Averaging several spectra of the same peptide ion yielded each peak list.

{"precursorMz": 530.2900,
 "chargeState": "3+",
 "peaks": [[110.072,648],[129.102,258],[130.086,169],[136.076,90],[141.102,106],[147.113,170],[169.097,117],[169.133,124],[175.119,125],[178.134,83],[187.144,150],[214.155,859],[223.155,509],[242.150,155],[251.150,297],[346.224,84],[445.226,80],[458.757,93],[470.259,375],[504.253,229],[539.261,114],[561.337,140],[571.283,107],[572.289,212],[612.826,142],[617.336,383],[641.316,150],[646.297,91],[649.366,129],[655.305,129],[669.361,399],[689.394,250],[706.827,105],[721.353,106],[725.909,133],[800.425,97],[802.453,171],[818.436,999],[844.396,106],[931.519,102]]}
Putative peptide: HILGLDHK(+58.01)ISNQR (90%)
Mods: carboxymethylation on K8; Molecular formula: C68H113N23O21; Bond coverage: 5 of 12; Order not shown by the fragments: H1-I2, L3-D6, H7-K8, S10-Q12
Fragment matches:
imm H	110.072
a2	223.155
y5	617.336
b2	251.150
y4	504.253
b6	649.366
y1	175.119
b3-H2O	346.224

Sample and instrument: The analysed material came from Escherichia coli. Dissociation method: HCD.